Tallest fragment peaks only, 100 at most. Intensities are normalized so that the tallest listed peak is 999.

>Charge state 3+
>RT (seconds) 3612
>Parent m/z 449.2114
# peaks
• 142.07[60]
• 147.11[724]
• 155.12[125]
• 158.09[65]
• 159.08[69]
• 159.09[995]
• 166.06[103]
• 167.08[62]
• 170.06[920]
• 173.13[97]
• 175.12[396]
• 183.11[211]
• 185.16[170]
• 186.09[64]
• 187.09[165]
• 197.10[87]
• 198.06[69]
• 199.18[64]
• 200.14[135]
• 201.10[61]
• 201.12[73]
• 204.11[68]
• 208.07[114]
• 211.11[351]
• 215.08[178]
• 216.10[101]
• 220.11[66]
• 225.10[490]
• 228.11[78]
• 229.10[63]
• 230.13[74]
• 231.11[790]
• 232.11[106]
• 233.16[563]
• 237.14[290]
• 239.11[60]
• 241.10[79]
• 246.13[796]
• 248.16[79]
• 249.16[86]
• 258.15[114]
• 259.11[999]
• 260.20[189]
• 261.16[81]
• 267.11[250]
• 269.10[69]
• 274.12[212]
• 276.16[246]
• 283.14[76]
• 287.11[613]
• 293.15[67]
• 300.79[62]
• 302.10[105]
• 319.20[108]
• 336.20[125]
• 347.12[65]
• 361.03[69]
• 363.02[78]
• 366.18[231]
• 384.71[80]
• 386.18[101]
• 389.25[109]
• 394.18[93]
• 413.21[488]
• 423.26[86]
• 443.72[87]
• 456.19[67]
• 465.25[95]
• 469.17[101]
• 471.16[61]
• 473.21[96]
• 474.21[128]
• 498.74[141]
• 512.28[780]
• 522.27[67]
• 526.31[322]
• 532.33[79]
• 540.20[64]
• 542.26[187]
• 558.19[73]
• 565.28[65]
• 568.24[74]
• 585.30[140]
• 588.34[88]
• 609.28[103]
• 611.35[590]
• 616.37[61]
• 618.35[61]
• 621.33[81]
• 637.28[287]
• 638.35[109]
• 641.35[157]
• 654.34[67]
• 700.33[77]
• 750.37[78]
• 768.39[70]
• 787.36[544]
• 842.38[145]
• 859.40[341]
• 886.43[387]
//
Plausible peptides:
- WC[Carbamidomethyl]IVSDHEATK | 0.99
Modifications: carbamidomethylation on C2; Calculated monoisotopic mass: 1344.6132 Da; Backbone bonds with an ion: 8 of 10; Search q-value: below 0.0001; Residues whose order the peaks leave open: W1-C2, H7-E8
Peak annotations: {"Imm-W": 159.09, "y1": 147.11, "y7": 787.36, "y8": 886.43, "y5": 585.30, "y3": 319.20, "y7++": 394.18, "y8++": 443.72, "y2": 248.16, "y6": 700.33, "y5++": 293.15, "b2": 347.12}

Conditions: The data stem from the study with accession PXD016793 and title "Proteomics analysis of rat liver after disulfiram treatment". The biological source of the sample is Rattus norvegicus. Proteolytic enzyme: trypsin. Instrument = Q Exactive; fragmentation = HCD.